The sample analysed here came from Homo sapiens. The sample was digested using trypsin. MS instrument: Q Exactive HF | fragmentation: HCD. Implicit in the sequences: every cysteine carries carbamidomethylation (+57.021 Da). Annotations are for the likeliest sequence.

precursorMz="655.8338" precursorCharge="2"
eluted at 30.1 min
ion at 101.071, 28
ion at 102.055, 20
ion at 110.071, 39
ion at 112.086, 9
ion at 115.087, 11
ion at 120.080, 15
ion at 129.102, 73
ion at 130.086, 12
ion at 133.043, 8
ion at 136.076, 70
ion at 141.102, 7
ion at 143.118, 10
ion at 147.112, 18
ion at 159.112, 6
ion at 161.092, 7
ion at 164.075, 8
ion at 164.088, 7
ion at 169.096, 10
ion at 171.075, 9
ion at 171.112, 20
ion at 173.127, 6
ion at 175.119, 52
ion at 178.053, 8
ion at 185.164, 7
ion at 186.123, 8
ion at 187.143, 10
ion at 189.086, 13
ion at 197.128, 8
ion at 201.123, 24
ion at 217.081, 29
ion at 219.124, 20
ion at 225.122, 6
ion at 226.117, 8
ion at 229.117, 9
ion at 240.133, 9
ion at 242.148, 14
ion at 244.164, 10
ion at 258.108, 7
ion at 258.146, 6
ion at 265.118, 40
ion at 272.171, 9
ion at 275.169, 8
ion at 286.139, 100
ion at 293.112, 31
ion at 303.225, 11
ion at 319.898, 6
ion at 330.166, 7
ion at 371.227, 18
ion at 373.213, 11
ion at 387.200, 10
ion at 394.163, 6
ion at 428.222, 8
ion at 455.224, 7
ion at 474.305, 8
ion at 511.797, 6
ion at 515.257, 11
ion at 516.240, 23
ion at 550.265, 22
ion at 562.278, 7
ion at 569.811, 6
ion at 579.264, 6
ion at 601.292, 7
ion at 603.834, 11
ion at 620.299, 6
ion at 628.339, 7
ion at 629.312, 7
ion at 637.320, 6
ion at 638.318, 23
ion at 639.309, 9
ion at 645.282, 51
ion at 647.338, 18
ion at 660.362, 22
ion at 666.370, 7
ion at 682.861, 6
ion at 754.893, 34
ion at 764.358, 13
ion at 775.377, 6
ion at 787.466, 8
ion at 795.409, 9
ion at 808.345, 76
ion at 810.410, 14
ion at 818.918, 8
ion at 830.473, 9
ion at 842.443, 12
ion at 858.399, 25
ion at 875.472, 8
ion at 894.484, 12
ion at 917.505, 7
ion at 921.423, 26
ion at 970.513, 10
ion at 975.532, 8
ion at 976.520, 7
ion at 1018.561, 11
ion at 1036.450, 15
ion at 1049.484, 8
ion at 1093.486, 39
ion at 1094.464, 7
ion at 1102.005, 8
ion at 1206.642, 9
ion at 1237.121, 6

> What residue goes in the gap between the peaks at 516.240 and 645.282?
Subtraction gives 129.042, which matches the residue mass of glutamate (E) (129.043).

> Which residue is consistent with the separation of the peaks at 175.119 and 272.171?
It works out to 97.052, which fits proline (P) (residue mass 97.053).

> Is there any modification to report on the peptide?
No, there is none to report.

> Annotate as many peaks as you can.
102.055 (imm. E), 110.071 (imm. H), 112.086 (imm. R-17), 161.092 (a2), 171.075 (b2-18), 175.119 (y1), 189.086 (b2), 272.171 (y2), 373.213 (y3), 516.240 (b5), 645.282 (b6), 666.370 (y5), 795.409 (y6), 894.484 (y7), 921.423 (b8-17)

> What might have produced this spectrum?
STNNVERHTPR
Confidence: 0.98
Not ruled out: none

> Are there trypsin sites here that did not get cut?
1 left uncut: after R7.

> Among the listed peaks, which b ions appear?
b2, b5 and b6.

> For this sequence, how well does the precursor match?
We calculate m/z 655.8316, so the error is +3.3 ppm.

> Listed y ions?
y1, y2, y3, y5, y6 and y7.